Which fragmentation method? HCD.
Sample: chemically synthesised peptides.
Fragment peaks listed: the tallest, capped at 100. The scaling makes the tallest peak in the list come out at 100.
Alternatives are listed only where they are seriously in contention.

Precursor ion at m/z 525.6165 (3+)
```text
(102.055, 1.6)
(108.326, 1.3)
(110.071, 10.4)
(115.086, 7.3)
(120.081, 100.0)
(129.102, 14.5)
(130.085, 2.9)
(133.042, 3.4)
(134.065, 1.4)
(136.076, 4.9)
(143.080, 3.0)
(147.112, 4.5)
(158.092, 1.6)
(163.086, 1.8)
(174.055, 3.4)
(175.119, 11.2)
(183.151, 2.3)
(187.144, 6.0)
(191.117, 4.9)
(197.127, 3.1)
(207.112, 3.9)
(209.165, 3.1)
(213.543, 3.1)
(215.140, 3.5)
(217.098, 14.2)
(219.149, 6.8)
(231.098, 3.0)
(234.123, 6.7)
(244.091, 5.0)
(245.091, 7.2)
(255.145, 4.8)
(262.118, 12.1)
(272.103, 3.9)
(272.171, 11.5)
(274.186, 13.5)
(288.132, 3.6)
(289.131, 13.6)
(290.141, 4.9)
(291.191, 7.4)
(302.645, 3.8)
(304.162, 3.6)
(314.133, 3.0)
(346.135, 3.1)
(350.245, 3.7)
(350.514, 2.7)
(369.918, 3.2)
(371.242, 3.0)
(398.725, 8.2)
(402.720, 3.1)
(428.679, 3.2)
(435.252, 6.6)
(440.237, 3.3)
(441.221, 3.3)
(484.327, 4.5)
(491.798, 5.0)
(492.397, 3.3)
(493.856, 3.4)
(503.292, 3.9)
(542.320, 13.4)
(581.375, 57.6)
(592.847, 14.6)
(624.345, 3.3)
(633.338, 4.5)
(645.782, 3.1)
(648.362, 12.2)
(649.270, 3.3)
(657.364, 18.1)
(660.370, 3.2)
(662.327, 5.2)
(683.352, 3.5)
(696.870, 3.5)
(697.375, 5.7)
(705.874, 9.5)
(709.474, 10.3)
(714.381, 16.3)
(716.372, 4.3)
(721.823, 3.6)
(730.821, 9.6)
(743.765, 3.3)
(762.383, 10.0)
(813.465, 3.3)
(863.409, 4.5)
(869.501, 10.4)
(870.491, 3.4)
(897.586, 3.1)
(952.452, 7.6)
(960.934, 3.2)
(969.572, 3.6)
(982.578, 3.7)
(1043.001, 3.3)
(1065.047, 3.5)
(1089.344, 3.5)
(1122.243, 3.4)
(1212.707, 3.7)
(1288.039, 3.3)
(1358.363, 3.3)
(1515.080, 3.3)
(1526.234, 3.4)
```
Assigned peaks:
- imm E, 102.055
- imm F, 120.081
- imm C(cam), 133.042
- y1-NH3, 158.092
- y1, 175.119
- internal-TL-CO, 187.144
- internal-VP, 197.127
- internal-TL, 215.140
- internal-ET, 231.098
- a2, 234.123
- internal-NE, 244.091
- b2-NH3, 245.091
- y2-NH3, 255.145
- b2, 262.118
- y2, 272.171
- internal-C[Carbamidomethyl]K, 289.131
- y5^2, 291.191
- y3, 371.242
- y7^2, 435.252
- y4, 484.327
- y8^2, 491.798
- y9^2, 542.320
- y5, 581.375
- y10^2, 592.847
- y11-H2O^2, 648.362
- y11^2, 657.364
- y12-NH3^2, 705.874
- y6, 709.474
- y12^2, 714.381
- y7, 869.501
- y8, 982.578
Peptide: FNETTLC[Carbamidomethyl]KPLVPR, probability 0.99
Monoisotopic mass: 1573.8286 Da; Measured neutral mass: 1573.828 Da; Order not shown by the fragments: none